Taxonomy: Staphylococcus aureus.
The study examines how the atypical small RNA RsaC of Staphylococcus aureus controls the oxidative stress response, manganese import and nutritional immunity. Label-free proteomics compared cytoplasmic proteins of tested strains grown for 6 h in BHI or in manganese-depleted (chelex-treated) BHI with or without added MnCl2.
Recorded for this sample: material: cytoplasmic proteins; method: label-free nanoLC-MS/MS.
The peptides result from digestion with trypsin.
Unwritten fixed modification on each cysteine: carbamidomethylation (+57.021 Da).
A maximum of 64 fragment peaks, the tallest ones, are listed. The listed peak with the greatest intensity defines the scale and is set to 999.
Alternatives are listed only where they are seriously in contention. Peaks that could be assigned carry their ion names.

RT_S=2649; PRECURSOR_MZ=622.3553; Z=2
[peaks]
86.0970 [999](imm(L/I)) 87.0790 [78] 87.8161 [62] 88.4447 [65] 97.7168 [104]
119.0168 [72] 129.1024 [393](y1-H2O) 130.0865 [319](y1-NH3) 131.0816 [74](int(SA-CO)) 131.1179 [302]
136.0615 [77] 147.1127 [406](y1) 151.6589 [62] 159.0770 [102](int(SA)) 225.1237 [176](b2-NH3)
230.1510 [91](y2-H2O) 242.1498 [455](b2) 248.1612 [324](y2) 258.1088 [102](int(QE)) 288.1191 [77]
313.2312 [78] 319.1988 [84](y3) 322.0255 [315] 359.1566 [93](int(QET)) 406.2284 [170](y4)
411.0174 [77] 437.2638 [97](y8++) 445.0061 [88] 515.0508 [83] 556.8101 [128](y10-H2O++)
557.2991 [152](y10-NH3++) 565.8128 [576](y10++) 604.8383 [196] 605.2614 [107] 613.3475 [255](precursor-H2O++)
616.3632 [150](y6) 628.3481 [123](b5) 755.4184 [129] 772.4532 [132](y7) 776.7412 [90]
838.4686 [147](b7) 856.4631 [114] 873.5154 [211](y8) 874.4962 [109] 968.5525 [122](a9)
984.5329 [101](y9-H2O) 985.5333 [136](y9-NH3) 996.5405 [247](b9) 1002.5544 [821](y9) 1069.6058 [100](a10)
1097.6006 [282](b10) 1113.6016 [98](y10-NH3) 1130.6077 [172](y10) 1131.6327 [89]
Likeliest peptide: IQETRPLSATK
Est. probability: 99%
Elemental formula: C53H94N16O18
Calculated monoisotopic mass: 1242.6932 Da
Explained intensity: 77%
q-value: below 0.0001
Source protein: Small ribosomal subunit protein uS17 (rpsQ, Q99S30)